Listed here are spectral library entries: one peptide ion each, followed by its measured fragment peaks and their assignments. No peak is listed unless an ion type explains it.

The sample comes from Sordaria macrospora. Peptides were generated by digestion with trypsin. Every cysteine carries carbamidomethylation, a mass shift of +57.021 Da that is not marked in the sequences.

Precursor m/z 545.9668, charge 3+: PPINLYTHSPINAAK
129.1022 59 y(1)-H2O
130.0861 30 y(1)-NH3
136.0756 36 imm Y
147.1127 36 y(1)
183.1490 42 internal PI-CO
211.1436 17 internal PI
218.1499 17 y(2)
228.1335 15 internal IN
325.1862 41 internal PIN
396.2236 16 internal PINA
403.2286 21 y(4)
422.2388 14 b(4)
438.2716 11 internal PINL
512.2660 25 b(9)++
535.3229 25 b(5)
539.9632 12 p-H2O+++
613.3661 100 y(6)
617.3375 13 b(11)++
674.3549 24 b(12)++
698.3878 18 b(6)
700.3976 64 y(7)
781.4221 37 b(7)-H2O
799.4325 58 b(7)
837.4526 25 y(8)
908.4969 26 a(8)
936.4925 36 b(8)
938.5065 19 y(9)
1023.5200 20 b(9)
1101.5712 27 y(10)
1328.6987 37 y(12)
1418.7383 31 b(13)
1538.8352 31 y(14)
1635.8840 34 p
Match confidence: 98%

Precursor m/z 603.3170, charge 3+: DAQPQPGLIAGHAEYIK
129.1018 7 y(1)-H2O
130.0864 5 y(1)-NH3
136.0753 7 imm Y
147.1124 11 y(1)
155.0816 6 internal PG
159.0763 30 a(2)
187.0708 25 b(2)
198.1232 12 internal QP-CO
226.1178 40 internal QP
268.1646 8 internal PGL
315.1266 9 b(3)
623.3363 4 y(5)
634.8509 20 y(12)++
690.3688 4 y(13)-NH3++
760.3943 5 y(6)
817.4193 13 y(7)
888.4515 23 y(8)
1001.5380 15 y(9)
1268.6963 100 y(12)
Match confidence: 99%

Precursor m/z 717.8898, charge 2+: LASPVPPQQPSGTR
157.1335 2 a(2)
169.1333 9 internal PV-CO
185.0917 4 internal SP
185.1282 6 b(2)
197.1280 5 internal PV
266.1500 4 internal SPV-H2O
272.1597 4 b(3)
284.1595 6 internal SPV
351.2034 1 b(4)-H2O
355.1985 3 internal ASPV
369.2120 2 b(4)
435.7255 4 y(8)++
440.2855 3 a(5)
450.2705 3 b(5)-H2O
451.2302 2 internal PPQQ
468.2825 5 b(5)
484.2509 66 y(9)++
517.2725 7 y(5)
582.3120 1 y(11)++
625.8253 2 y(12)++
645.3318 3 y(6)
870.4430 14 y(8)
949.4833 2 y(9)-H2O
950.4641 3 y(9)-NH3
967.4954 100 y(9)
1066.5669 5 y(10)
1163.6182 9 y(11)
1250.6476 2 y(12)
Match confidence: 99%